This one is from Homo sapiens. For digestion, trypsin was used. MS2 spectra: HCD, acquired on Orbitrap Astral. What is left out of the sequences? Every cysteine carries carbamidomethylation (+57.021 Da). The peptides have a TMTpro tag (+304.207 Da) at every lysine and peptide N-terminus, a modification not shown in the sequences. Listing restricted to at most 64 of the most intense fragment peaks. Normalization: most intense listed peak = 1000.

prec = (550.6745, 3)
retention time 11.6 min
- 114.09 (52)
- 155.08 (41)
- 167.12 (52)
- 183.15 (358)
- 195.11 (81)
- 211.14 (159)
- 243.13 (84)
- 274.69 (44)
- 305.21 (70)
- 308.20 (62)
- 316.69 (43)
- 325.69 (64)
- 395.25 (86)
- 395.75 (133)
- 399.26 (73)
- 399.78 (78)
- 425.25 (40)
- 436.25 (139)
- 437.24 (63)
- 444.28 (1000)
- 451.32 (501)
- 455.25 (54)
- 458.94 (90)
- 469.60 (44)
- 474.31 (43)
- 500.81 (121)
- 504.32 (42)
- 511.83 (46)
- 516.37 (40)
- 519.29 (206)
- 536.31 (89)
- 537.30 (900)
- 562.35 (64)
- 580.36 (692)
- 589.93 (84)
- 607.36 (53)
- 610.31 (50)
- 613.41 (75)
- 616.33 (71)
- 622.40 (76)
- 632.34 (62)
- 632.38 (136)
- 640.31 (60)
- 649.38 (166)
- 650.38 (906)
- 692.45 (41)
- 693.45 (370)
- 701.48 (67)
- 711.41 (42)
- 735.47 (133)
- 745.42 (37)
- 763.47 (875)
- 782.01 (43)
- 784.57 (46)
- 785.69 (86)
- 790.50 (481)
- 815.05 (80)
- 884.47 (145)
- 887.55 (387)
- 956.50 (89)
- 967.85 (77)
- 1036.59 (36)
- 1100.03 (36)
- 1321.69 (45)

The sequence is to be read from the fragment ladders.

With a charge of 3+, the precursor at m/z 550.6745 amounts to 1649.002 Da as a neutral molecule.

From the C-terminus, the y series, with water plus one proton (19.018) as its origin:
y1 451.32: +432.30 = K(+304.21)
y2 580.36: +129.04 = E
y3 693.45: +113.09 = L/I
y4 790.50: +97.05 = P
y5 887.55: +97.05 = P
The gap from the last y ion to the whole peptide (MH+) is 762.46, which corresponds to an open gap

Starting from a proton (1.007), the b series reads from the N-terminus:
b1 436.25: +435.24 = M with the terminal +304.21
b2 537.30: +101.05 = T
b3 650.38: +113.08 = L/I
b4 763.47: +113.09 = L/I

The sequence assigned to this spectrum is MTILPPLEK, and its computed mass is 1649.008 Da. The steps do not tell L from I, so the letters chosen there are not shown by the ladders.

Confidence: 0.99
Peak assignments:
y1 451.32
y2 580.36
y3 693.45
y4 790.50
y4++ 395.75
y5 887.55
y5++ 444.28
b1 436.25
b2 537.30
b3 650.38
b4 763.47
y2-H2O 562.35
b2-H2O 519.29
b3-H2O 632.38
a3 622.40
a4 735.47
int. PP-CO 167.12
int. LP-CO 183.15
int. PP 195.11
int. LP 211.14
int. LE 243.13
int. PPLE 437.24
cleaved tag 305.21